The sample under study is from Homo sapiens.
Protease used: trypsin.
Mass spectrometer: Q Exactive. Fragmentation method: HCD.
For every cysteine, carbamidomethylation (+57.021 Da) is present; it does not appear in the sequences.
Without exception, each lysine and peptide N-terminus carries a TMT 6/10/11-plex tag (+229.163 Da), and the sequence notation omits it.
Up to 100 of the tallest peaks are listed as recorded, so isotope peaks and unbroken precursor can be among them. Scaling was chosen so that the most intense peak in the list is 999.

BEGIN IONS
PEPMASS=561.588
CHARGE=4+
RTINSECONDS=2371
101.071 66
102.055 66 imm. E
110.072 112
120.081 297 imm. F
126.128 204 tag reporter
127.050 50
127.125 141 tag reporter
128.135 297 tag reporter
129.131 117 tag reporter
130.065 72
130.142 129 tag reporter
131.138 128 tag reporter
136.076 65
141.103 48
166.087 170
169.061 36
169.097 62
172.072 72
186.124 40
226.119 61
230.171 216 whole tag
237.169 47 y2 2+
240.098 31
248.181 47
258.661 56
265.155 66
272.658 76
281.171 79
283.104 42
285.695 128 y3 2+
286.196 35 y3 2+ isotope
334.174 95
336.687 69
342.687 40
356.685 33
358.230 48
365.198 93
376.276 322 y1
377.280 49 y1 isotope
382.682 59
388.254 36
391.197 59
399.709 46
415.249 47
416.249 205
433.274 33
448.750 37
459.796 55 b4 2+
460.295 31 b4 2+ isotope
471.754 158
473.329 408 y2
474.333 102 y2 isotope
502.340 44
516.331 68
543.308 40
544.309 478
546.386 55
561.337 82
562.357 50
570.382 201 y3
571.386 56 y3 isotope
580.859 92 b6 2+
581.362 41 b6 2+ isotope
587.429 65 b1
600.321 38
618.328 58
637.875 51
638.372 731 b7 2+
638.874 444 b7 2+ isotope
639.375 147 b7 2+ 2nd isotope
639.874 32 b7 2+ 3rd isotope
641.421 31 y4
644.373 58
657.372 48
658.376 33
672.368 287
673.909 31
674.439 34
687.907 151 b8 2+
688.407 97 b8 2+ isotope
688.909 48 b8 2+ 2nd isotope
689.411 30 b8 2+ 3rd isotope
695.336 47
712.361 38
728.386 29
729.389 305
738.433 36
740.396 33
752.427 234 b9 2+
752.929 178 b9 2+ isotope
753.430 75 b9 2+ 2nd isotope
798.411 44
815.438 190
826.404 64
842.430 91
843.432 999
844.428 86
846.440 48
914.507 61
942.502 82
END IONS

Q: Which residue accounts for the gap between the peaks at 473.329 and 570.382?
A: The peaks are 97.053 apart, matching proline (P) with residue mass 97.053.

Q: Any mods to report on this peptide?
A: Negative.

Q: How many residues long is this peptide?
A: 14 residues.

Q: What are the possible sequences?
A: KPFSIEDVEVAPPK (prob. 99%)

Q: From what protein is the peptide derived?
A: All-trans-retinol dehydrogenase [NAD(+)] ADH1B (ADH1B, P00325), residues 20 to 33.

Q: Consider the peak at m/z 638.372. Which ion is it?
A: m/z 638.372 is labelled b7 2+, which refers to the first 7 residues (KPFSIED), charge 2+.